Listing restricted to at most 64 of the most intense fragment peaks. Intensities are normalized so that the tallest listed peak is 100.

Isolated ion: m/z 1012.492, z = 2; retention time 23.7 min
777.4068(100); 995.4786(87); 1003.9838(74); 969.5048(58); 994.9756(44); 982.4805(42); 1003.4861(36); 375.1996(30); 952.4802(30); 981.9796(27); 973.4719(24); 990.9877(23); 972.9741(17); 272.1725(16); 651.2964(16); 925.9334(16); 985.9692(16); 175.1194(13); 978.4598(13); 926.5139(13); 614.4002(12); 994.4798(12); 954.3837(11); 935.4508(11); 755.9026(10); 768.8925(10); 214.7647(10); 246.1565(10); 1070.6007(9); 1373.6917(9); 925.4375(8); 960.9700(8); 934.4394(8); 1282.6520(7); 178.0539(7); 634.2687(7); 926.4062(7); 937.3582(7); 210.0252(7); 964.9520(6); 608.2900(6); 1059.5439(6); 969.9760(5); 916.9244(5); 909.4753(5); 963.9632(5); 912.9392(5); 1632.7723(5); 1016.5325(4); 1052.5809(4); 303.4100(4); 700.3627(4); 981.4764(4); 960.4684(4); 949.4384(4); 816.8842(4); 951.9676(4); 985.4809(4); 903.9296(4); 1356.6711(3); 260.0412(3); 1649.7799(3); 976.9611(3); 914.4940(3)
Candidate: [Carbamyl]-AHRQDGMDRLTPLDEAR
Match probability: 0.30
Runners-up: anything else (0.70)
Observed mass: 2022.969 Da
Marked peaks: p-NH3++ at 1003.98, p-H2O++ at 1003.49, y3 at 375.20, b5 at 651.30, b16++ isotope at 925.93, y1 at 175.12, b8 at 954.38, y2 at 246.16, y9 at 1070.60, y12 at 1373.69, b16++ at 925.44, b5-NH3 at 634.27, b8-NH3 at 937.36, b16-NH3++ at 916.92, b14-NH3 at 1632.77, y9-H2O at 1052.58, y6 at 700.36, b14-NH3++ at 816.88, y12-NH3 at 1356.67, b14 at 1649.78, y8 at 914.49

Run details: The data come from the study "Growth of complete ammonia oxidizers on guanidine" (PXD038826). Organism: Candidatus Nitrospira inopinata. For digestion, trypsin was used. Fragment spectra were generated by HCD and measured on Q Exactive HF.